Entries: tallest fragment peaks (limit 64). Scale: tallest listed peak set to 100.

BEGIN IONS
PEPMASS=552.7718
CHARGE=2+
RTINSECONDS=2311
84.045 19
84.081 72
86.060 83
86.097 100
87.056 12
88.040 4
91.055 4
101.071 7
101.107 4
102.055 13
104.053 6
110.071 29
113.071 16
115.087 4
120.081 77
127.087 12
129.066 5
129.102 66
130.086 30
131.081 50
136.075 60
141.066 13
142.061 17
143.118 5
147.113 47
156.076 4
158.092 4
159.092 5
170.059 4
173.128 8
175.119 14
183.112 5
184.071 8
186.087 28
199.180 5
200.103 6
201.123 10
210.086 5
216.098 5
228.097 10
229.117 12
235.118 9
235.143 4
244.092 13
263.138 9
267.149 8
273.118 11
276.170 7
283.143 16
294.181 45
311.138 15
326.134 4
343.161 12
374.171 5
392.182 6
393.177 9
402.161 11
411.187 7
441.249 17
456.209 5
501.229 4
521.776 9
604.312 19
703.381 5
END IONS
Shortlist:
* (cam)-TNEVYFFK (moderate, 70%)
* anything else (very weak, 30%)
Annotation: y1 +K 147.113, y2 +F 294.181, y3 +F 441.249, y4 +Y 604.312, y5 +V 703.381, b2 +(cam)-TN 273.118, b3 +E 402.161, b4 +V 501.229, y1-H2O 129.102, y1-NH3 130.086, y2-H2O 276.170, a1 131.081, a3 374.171, internal NEV 343.161, internal EVY 392.182, immonium E-H2O 84.045, immonium K-NH3 84.081, immonium N 87.056, immonium K 101.107, immonium E 102.055, immonium F 120.081, immonium Y 136.075

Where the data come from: The peptides result from digestion with trypsin. The experiment used HCD for fragmentation.